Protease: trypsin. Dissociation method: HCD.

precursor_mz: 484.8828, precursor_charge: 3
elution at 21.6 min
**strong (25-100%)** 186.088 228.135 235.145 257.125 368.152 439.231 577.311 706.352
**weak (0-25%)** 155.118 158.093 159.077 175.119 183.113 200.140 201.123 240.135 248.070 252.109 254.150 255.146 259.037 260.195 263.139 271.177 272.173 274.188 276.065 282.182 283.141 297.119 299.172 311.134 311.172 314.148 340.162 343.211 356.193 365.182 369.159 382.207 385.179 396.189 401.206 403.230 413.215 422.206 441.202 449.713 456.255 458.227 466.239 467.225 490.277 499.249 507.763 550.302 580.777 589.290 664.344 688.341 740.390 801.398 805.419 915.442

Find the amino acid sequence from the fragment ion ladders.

Since the precursor at m/z 484.8828 has charge 3+, its neutral mass is 1451.627 Da.

Beginning at water plus a proton (19.018), read the y ions from the C-terminus:
y1 175.119: +156.101 = R
y2 274.188: +99.069 = V
y3 403.230: +129.042 = E
y4 550.302: +147.072 = F
y5 664.344: +114.042 = N
y6 801.398: +137.054 = H
y7 915.442: +114.044 = N
Remainder from the last y ion to MH+: 537.19 = an unassigned stretch

Putting the steps together: [537.19 Da]NHNFEVR. This is not a full sequence.

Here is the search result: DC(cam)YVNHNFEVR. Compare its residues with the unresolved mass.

The gap of 537.19 is DC(cam)YV, calculated 537.189.
Whole peptide: calculated 1451.625 Da, measured 1451.627.

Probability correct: 0.99
Annotated peaks:
274.188  y(2)
664.344  y(5)
175.119  y(1)
915.442  y(7)
401.206  y(6)^2
276.065  b(2)
458.227  y(7)^2
499.249  y(8)-NH3^2
449.713  y(7)-NH3^2
589.290  y(9)^2
801.398  y(6)
507.763  y(8)^2
550.302  y(4)
158.093  y(1)-NH3
248.070  a(2)
403.230  y(3)
580.777  y(9)-NH3^2
Likely co-fragmented peptide: YVESFAPR/2 at m/z 484.75, with b(2) 263.139, y(2) 272.173, y(3) 343.211, y(4) 490.277, y(5) 577.311, y(6) 706.352, y(7) 805.419